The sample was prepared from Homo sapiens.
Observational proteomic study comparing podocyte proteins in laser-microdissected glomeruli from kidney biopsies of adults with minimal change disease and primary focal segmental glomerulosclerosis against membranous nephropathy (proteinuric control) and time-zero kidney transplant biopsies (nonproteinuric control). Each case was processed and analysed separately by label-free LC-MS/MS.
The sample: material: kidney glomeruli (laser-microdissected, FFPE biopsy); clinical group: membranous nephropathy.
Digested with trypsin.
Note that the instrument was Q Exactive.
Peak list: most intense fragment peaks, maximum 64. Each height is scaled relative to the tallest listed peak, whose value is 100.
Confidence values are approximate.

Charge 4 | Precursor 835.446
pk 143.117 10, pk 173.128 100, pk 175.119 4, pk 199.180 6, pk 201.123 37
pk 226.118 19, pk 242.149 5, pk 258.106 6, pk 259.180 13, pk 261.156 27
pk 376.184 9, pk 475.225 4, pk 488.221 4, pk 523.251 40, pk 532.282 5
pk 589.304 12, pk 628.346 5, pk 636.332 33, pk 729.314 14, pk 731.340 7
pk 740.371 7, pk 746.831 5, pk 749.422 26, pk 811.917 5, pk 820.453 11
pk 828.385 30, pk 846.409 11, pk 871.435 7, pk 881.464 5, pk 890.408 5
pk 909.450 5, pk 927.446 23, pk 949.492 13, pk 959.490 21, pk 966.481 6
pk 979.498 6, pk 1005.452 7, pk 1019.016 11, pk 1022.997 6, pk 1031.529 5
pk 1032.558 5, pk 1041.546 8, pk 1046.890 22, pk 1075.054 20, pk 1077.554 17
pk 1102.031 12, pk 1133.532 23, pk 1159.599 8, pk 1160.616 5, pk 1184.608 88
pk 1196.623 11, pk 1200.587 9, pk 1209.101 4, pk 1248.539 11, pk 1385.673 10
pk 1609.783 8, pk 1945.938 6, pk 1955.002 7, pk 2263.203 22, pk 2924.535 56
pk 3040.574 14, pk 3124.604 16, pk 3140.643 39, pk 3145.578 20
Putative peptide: SIVDYK[+14.0157]PNLDLLEQQHQLIQEALIFDNK, 25%; alternatively SIVDYKPNLD[+14.0157]LLEQQHQLIQEALIFDNK, 5%; alternatively SIVD[+14.0157]YKPNLDLLEQQHQLIQEALIFDNK, 5%; alternatively anything else, 65%
Neutral mass: 3337.755 Da
Peaks accounted for (best match):
a2	173.128
y24	2924.535
y4	523.251
b2	201.123
y5	636.332
y2	261.156
y6	749.422
y26^3	1046.890
b18^2	1075.054
y9	1077.554
y8	949.492
y7	820.453
y3	376.184
b10	1159.599
EQ internal	258.106
QL internal	242.149